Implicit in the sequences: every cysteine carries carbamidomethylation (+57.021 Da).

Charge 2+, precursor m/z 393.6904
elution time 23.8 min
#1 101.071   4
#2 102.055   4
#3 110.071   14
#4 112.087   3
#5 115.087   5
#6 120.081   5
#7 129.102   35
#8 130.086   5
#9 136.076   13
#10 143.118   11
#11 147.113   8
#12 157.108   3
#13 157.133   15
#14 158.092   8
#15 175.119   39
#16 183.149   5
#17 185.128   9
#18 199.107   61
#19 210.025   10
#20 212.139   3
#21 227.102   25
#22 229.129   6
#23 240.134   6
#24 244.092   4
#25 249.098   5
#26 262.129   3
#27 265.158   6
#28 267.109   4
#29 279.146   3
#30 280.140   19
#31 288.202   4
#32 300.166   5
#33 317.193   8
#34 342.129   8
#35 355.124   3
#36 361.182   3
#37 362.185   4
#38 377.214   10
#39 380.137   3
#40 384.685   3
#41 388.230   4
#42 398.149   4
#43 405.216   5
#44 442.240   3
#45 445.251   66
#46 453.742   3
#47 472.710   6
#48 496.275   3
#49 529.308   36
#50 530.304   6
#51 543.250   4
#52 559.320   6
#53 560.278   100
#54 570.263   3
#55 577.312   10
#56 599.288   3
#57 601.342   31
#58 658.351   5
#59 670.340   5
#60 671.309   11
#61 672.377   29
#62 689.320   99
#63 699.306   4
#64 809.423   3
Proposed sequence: PEDGAAAR
Match confidence: high
Molecular formula: C31H51N11O13
Theoretical neutral mass: 785.3668 Da
Precursor mass error: -0.7 ppm
Cleavages seen: 6 of 7
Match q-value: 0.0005
Source protein: 2-oxoglutarate dehydrogenase-like, mitochondrial (OGDHL, Q9ULD0)
Protein's organism: Homo sapiens
Cleavage: one end was not made by the enzyme
Residues the ladder does not order: none
Marked peaks: 175.119 -> y1 +R, 317.193 -> y3 +AA, 388.230 -> y4 +A, 445.251 -> y5 +G, 560.278 -> y6 +D, 689.320 -> y7 +E, 227.102 -> b2 +PE, 342.129 -> b3 +D, 157.108 -> y1-H2O, 158.092 -> y1-NH3, 229.129 -> y2-NH3, 300.166 -> y3-NH3, 543.250 -> y6-NH3, 671.309 -> y7-H2O, 199.107 -> a2, 384.685 -> precursor-H2O 2+, 244.092 -> int(DGA), 102.055 -> E immonium, 112.087 -> R-NH3 immonium

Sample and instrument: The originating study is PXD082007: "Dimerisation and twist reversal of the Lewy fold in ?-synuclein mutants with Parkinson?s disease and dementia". Sample source (organism): Homo sapiens. Conditions of this sample: material: brain; extract: sarkosyl-insoluble fraction; clinical group: Parkinson's disease; method: label-free LC-MS/MS, Q Exactive Plus. Cleaved with trypsin. Fragmented by HCD.